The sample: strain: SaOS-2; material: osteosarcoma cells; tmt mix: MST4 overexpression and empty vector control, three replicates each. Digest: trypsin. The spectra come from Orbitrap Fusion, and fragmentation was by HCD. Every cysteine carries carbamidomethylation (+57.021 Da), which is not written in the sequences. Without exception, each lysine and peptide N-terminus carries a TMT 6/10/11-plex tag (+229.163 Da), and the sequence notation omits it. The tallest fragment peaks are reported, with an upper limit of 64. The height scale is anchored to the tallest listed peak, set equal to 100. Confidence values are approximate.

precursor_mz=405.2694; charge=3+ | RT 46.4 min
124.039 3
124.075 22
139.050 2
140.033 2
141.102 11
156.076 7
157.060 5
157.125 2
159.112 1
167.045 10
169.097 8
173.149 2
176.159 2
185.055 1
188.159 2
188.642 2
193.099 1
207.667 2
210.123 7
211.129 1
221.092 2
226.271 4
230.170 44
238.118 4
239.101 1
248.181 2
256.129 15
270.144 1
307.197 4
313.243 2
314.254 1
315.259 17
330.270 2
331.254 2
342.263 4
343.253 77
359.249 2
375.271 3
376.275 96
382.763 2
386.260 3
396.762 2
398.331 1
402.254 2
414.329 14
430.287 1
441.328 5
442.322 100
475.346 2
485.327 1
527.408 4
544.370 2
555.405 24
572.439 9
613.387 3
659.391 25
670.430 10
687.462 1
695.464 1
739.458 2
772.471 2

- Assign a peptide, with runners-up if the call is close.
  LVLDS(-18.01)VK
Estimated confidence: 90%

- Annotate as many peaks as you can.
  b2 (442.322); y1 (376.275); b1 (343.253); tag ion (230.170); y4 (659.391); b3 (555.405); a1 (315.259); a2 (414.329); internal-S(-18.01)V-28 (141.102); internal-DS(-18.01)-18 (167.045); b4 (670.430); internal-S(-18.01)V (169.097); internal-DS(-18.01)-28 (157.060); a3 (527.408); y1^2 (188.642); y5 (772.471); y1-17 (359.249); y3 (544.370); y2 (475.346); b5 (739.458); internal-DS(-18.01) (185.055)

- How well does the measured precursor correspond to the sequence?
  A theoretical m/z of 405.2689 puts the error at +1.3 ppm.